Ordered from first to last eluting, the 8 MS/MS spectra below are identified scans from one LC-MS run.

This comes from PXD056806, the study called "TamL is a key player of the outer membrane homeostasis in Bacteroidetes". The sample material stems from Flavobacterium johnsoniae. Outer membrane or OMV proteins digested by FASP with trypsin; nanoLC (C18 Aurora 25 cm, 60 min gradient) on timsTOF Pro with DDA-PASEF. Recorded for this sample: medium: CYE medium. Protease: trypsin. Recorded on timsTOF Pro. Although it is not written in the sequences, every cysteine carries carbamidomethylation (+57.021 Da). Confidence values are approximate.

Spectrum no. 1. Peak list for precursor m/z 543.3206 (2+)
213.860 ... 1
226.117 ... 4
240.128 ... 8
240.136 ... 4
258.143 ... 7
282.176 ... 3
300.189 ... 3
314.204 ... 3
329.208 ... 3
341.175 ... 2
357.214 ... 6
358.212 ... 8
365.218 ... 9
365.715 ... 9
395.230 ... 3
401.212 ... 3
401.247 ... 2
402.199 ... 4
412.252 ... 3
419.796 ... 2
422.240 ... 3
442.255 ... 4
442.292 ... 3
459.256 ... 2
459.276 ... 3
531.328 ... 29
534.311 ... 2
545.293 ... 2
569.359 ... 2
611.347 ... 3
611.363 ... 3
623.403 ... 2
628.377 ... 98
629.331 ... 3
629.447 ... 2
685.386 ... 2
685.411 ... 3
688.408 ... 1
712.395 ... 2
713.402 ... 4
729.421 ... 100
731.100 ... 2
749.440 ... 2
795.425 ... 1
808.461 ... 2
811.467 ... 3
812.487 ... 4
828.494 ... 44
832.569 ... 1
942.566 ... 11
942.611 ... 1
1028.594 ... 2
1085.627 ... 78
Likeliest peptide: GSIVTPLKDR (prob. 0.99)
Labelled peaks:
b3-H2O	240.14
b3	258.14
internal-SIV	300.19
b4	357.21
y6++	365.22
y3-NH3	401.21
y4	531.33
precursor-H2O++	534.31
y5-NH3	611.35
y5	628.38
y6-NH3	712.40
y6	729.42
y7-NH3	811.47
y7	828.49
y9	1028.59
precursor	1085.63

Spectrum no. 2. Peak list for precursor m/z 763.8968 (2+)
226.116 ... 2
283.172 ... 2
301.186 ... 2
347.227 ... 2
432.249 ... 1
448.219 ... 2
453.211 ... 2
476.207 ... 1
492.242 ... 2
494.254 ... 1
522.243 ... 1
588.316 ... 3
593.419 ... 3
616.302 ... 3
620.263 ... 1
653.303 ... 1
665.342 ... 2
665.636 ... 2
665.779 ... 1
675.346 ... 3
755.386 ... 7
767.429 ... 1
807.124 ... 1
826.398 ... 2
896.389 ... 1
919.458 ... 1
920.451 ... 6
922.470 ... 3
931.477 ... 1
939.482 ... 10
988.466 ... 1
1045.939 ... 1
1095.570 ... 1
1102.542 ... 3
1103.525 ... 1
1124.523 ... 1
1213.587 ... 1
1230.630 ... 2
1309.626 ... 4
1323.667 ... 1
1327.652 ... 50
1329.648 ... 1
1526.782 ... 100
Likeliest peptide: AKPQYSYSVALDGK (prob. 0.90)
Labelled peaks:
y4	432.25
b5	588.32
b6	675.35
precursor-NH3++	755.39
y9-NH3	922.47
y9	939.48
y10	1102.54
y11-NH3	1213.59
y12-H2O	1309.63
b12	1323.67
y12	1327.65
precursor	1526.78

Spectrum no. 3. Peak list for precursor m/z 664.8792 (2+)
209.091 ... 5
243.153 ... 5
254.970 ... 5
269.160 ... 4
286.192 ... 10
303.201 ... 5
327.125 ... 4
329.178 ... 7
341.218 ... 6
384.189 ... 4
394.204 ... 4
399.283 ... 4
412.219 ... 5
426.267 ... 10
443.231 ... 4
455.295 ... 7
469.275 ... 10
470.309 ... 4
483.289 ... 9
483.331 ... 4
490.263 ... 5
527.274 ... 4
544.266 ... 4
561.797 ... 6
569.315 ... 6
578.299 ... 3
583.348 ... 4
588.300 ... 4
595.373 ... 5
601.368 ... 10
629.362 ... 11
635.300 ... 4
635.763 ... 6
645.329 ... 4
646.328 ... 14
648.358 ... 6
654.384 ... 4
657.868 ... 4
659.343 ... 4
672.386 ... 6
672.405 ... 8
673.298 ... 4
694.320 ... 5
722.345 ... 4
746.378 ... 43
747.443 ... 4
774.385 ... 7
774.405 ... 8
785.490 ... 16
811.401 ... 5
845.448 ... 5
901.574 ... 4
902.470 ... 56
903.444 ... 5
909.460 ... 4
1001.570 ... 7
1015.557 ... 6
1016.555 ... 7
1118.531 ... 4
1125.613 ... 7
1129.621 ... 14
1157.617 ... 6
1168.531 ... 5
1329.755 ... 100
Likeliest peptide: AKETNIANALVGK (prob. 0.99)
Labelled peaks:
y3	303.20
b3	329.18
b4-H2O	412.22
b5	544.27
y6	601.37
y12++	629.36
y7	672.41
y8	785.49
b11	1125.61
y11	1129.62
Probably mixed in: VAAAIGVTGDAVQR (2+), giving b6 483.29, y6 645.33, y7 746.38, y8 845.45, y9 902.47, y10 1015.56

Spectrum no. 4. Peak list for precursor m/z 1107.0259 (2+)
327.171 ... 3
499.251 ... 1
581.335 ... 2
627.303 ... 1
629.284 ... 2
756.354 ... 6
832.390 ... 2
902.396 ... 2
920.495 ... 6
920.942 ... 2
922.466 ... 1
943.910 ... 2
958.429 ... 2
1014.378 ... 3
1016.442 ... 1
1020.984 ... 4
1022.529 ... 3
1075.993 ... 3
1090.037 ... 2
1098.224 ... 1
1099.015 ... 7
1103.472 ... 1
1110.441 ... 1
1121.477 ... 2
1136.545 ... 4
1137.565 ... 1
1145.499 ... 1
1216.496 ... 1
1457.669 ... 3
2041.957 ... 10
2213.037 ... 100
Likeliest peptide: TAPSAAEQGTYSEPNQSTVFK (prob. 0.90)
Labelled peaks:
b6	499.25
y5	581.34
b8	756.35
y8	920.50
y19++	1020.98
y10	1136.55
y13	1457.67
precursor	2213.04

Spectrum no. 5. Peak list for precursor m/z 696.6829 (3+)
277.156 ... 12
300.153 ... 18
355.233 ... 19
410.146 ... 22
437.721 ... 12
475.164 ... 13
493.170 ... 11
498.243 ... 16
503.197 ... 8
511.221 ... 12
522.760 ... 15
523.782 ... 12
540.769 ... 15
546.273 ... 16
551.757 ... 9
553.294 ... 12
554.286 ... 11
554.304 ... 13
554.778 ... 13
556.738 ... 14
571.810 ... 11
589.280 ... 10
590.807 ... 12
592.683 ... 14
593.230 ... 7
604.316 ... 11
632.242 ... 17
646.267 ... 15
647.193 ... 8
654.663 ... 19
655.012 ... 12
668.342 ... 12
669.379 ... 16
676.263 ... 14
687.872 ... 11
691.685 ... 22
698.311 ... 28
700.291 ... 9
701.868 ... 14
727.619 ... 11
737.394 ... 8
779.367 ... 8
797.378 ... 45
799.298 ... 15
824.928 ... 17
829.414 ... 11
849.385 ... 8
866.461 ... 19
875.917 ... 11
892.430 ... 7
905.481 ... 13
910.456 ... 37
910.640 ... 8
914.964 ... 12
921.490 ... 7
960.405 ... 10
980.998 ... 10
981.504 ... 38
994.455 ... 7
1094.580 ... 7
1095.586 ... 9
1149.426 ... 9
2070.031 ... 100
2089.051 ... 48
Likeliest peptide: QNNSTAHLQLAIEDSYKR (prob. 0.90)
Labelled peaks:
y4++	277.16
internal-LQL	355.23
b10++	554.29
y5	668.34
b13-H2O++	701.87
y6-H2O	779.37
y6	797.38
b8-NH3	849.39
y15++	866.46
y7	910.46
y16-NH3++	914.96
y8	981.50
b9	994.46
y9	1094.58

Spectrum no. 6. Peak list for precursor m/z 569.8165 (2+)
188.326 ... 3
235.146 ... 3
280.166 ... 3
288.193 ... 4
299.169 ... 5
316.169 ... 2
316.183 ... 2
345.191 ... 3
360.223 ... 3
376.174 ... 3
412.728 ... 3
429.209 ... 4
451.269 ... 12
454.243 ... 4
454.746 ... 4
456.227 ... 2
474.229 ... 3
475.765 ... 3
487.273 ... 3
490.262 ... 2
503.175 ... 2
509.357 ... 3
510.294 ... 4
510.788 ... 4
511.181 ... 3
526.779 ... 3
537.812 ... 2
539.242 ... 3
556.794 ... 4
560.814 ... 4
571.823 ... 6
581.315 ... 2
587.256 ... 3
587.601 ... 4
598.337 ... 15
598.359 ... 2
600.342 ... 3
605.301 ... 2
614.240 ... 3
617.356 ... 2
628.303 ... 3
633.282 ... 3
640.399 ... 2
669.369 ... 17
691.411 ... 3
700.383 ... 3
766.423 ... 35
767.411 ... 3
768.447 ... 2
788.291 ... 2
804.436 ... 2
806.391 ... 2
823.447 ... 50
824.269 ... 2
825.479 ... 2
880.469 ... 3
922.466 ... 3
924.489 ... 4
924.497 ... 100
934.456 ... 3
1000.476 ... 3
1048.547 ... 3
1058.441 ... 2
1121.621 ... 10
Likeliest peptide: TITGPAFIYR (prob. 0.99)
Labelled peaks:
a3	288.19
b3	316.18
y3	451.27
y8-NH3++	454.24
y8-NH3++ M+1	454.75
y9-H2O++	510.29
y9-NH3++	510.79
precursor-H2O++	560.81
y4-NH3	581.32
y4	598.34
y5	669.37
y6	766.42
y7	823.45
y8	924.50

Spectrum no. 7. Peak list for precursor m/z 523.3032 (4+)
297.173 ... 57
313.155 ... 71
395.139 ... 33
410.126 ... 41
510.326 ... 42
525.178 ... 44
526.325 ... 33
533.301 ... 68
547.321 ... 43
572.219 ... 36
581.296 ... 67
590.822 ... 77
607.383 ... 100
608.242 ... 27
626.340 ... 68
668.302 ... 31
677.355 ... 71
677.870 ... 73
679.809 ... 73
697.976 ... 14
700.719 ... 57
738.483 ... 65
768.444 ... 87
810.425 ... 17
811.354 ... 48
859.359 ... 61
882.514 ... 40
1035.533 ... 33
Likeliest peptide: IVLTTPLTADSPINEHLKK (prob. 0.90)
Labelled peaks:
b5-H2O	510.33
y9++	533.30
y10++	590.82
b6-H2O	607.38
y11++	626.34
b7	738.48
y6	768.44

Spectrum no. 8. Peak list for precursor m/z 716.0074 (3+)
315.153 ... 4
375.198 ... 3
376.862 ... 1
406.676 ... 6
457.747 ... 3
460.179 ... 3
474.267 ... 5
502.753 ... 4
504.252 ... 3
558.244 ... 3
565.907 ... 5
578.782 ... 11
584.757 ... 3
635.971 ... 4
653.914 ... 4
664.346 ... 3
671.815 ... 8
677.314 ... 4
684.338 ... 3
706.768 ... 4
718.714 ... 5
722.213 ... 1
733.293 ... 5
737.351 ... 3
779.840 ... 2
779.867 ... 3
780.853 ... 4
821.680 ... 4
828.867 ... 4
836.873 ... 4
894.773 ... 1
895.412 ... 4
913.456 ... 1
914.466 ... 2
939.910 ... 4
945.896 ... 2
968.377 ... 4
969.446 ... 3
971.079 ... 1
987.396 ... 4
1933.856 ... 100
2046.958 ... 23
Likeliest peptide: VLGGFNSEWQDFSRNYAR (prob. 0.90)
Labelled peaks:
b5	474.27
y9++	578.78
y10++	671.82
y12++	779.87
y13++	836.87
y7	913.46
y16	1933.86
y17	2046.96